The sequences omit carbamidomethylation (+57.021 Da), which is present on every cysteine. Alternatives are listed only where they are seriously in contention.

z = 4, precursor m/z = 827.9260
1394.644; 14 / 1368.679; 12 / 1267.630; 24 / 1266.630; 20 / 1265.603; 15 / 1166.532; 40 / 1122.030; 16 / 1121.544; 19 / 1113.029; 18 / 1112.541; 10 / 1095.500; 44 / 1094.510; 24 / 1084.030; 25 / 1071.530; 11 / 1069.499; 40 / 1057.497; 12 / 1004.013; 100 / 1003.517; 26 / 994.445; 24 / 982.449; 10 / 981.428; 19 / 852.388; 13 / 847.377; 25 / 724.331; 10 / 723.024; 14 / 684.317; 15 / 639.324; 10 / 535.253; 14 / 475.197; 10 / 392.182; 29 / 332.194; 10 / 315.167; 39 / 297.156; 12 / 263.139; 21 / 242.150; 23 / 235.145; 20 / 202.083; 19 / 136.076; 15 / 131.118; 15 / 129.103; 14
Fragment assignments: y9 = 1069.499 | y9++ = 535.253 | y12 +ISV = 1368.679
Candidate: LKETAENNLKKPVTDCVISVPSFFTDAER 60%
Likely co-fragmented peptide: VYEVATFYTMYNR (2+, m/z 828.89): b2 = 263.139 | b3 = 392.182 | y5 = 684.317 | y6 = 847.377 | y7 = 994.445 | y8 = 1095.500 | y9 = 1166.532 | y10 = 1265.603 | y11 = 1394.644

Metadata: The sample was taken from Mus musculus. The sample: genotype: wild type; health: healthy. Cleavage enzyme: trypsin. The instrument in this experiment was Q Exactive HF-X; ions were fragmented by HCD.